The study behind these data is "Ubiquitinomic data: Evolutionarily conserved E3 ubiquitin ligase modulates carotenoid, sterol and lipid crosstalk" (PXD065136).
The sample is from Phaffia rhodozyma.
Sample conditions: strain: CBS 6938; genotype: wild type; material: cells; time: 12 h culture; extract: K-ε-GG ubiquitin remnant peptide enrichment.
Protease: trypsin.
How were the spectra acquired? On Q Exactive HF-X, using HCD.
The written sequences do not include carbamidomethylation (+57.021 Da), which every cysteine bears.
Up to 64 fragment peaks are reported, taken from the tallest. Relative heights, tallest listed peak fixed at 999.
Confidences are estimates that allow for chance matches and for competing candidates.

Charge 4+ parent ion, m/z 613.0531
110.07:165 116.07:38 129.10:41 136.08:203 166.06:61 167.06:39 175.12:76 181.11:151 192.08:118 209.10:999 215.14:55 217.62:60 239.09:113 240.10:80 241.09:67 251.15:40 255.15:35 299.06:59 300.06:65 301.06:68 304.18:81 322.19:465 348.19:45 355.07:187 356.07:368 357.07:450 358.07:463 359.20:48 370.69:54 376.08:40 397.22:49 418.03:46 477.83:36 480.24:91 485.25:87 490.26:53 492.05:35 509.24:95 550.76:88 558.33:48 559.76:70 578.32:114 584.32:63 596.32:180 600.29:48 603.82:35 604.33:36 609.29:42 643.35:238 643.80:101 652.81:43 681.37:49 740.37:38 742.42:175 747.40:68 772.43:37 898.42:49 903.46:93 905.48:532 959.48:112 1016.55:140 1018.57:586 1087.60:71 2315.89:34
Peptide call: HHGHTGYINTVSVSPDGSLAASGGK (0.90)
Chemical formula: C104H161N33O36
Calculated monoisotopic mass: 2448.1782 Da
Share of listed intensity explained: 15%
Cleavages seen: 8 of 24
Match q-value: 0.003
Taxon: Phaffia rhodozyma
Observed mass: 2448.183 Da
Termini: one end was not made by the enzyme
Peaks accounted for: 110.07 imm H | 129.10 y1-H2O | 136.08 imm Y | 348.19 y4 | 480.24 y11(2+) | 490.26 y6 | 509.24 b9(2+) | 550.76 b10-H2O(2+) | 559.76 b10(2+) | 600.29 b11-H2O(2+) | 609.29 b11(2+) | 643.80 b12-H2O(2+) | 652.81 b12(2+) | 747.40 y9 | 959.48 y11